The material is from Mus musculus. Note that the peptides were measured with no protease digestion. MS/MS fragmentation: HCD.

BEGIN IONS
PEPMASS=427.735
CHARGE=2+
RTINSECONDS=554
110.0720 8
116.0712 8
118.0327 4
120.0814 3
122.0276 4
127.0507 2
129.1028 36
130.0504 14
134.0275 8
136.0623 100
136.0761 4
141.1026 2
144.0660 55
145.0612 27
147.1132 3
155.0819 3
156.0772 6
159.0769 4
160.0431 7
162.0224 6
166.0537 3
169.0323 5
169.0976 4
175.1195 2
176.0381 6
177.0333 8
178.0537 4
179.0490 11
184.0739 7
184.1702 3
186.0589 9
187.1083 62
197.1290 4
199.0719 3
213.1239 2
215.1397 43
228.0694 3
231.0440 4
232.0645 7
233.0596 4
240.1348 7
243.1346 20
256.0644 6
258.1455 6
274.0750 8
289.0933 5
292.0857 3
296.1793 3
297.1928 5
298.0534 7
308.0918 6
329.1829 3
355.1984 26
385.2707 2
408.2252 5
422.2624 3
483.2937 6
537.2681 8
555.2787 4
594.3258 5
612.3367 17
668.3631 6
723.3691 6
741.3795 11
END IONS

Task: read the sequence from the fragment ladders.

Precursor record: m/z 427.735 | charge 2+ | neutral mass 853.455 Da.

y ladder, starting at 19.018 for water plus a proton, read from the C-terminus:
y2 187.1083: +168.0905 = a gap that may be A + P (this step gives no order)
y3 258.1455: +71.0372 = A
y4 355.1984: +97.0529 = P
y5 483.2937: +128.0953 = K
y6 612.3367: +129.0430 = E
y7 741.3795: +129.0428 = E
Whole peptide (MH+) minus the last y ion: 113.08 = L/I

b ions read from the N-terminal end; the starting point is a proton (1.007):
b2 243.1346: +242.1273 = a gap that may be E + L/I, or K + N (this step gives no order)
b? 668.3631: +425.2285 = a gap, left open
Step from the last b ion to MH+ less water: 168.09 = a gap that may be A + P (this step gives no order)

Sequence with mass gaps: LEEKPA[168.0905 Da]. Any L could be I.

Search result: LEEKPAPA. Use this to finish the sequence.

Gap 168.0905 -> PA (168.090)
The peptide's calculated mass is 853.455 Da.

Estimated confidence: 99%
Peak assignments:
187.1083 → y2
258.1455 → y3
355.1984 → y4
483.2937 → y5
612.3367 → y6
741.3795 → y7
243.1346 → b2
668.3631 → b6
169.0976 → y2-H2O
240.1348 → y3-H2O
594.3258 → y6-H2O
723.3691 → y7-H2O
215.1397 → a2
297.1928 → int KPA